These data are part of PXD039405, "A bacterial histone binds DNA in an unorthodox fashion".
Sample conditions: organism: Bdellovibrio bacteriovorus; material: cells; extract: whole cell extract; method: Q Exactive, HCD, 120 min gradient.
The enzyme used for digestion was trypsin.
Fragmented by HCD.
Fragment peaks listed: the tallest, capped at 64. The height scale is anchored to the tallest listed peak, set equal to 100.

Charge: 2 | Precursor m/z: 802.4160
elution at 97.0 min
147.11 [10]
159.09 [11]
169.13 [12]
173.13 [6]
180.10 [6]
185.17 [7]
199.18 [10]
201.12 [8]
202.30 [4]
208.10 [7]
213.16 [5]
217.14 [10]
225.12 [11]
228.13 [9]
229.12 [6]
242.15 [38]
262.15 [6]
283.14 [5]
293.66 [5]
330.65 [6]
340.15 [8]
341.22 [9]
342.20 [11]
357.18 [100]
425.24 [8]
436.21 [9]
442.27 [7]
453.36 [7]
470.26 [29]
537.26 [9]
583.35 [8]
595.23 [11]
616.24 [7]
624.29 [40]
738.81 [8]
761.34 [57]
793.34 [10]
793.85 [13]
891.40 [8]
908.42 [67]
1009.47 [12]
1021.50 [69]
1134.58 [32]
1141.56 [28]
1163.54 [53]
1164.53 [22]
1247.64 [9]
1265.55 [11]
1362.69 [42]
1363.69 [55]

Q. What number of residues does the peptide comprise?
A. 14 residues.

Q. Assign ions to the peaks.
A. 147.11 = y1 +K, 436.21 = y4 +SSD, 537.26 = y5 +T, 624.29 = y6 +S, 761.34 = y7 +H, 908.42 = y8 +F, 1021.50 = y9 +L, 1134.58 = y10 +L, 1247.64 = y11 +L, 1362.69 = y12 +D, 242.15 = b2 +LQ, 357.18 = b3 +D, 470.26 = b4 +L, 583.35 = b5 +L, 891.40 = y8-17, 225.12 = b2-17, 340.15 = b3-17, 442.27 = a4, 201.12 = internal DL-28, 229.12 = internal DL, 342.20 = internal DLL, 1363.69 = y12+i

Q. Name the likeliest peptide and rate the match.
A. LQDLLLFHSTSSDK (strong, 90%)

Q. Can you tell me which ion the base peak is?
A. Assignment for m/z 357.18: b3, i.e. the first 3 residues (LQD), charge 1+.

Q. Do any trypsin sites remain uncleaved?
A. Zero missed sites.

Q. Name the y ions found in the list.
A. y1, y4, y5, y6, y7, y8, y9, y10, y11 and y12.